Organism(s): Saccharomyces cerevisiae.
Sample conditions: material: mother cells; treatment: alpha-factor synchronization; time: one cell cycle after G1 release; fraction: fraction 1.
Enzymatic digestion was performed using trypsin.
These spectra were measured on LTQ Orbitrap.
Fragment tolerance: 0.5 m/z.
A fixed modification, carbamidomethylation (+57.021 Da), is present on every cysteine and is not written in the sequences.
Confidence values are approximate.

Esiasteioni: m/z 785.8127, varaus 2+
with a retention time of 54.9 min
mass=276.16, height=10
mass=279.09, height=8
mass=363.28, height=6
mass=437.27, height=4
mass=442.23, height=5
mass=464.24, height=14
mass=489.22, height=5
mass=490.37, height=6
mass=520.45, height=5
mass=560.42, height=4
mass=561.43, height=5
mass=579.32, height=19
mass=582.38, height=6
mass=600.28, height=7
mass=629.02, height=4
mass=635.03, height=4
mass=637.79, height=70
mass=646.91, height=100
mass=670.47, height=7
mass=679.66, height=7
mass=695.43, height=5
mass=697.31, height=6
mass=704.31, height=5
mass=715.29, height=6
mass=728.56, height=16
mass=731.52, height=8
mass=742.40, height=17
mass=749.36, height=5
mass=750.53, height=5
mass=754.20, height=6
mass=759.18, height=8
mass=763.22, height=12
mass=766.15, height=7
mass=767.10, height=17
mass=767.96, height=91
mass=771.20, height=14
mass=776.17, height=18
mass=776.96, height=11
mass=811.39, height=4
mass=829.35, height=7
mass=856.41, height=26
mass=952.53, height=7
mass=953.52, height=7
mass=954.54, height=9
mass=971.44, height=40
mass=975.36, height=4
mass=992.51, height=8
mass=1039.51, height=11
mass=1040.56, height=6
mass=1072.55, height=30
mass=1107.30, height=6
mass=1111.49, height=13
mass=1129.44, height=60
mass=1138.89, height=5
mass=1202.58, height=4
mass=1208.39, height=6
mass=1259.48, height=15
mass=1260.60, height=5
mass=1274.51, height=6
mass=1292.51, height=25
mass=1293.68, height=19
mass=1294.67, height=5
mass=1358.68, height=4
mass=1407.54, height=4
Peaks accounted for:
276.16	y2+
363.28	y3+
464.24	y4+
579.32	y5+
742.40	y6+
856.41	y7+
971.44	y8+
1072.55	y9+
1129.44	y10+
1292.51	y11+
646.91	y11++
704.31	y12++
279.09	b2+
442.23	b3+
600.28	b5+
715.29	b6+
829.35	b7+
992.51	b8+
1107.30	b9+
1208.39	b10+
1111.49	y10-H2O+
1274.51	y11-H2O+
637.79	y11-H2O++
582.38	b5-H2O+
697.31	b6-H2O+
811.39	b7-H2O+
975.36	b8-NH3+
1293.68	y11+ M+1
What it could be: {"YDYGTDNYDTSEK": "99%"}
Mods: none
Elemental formula: C67H91N15O29
Explained intensity: 60%
Backbone bonds with an ion: 11 of 12
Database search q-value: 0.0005
From protein: Polyphosphatidylinositol phosphatase INP52 (INP52, P50942)
Residues: 830-842
Measured neutral mass: 1569.611 Da
Residues the ladder does not order: E12-K13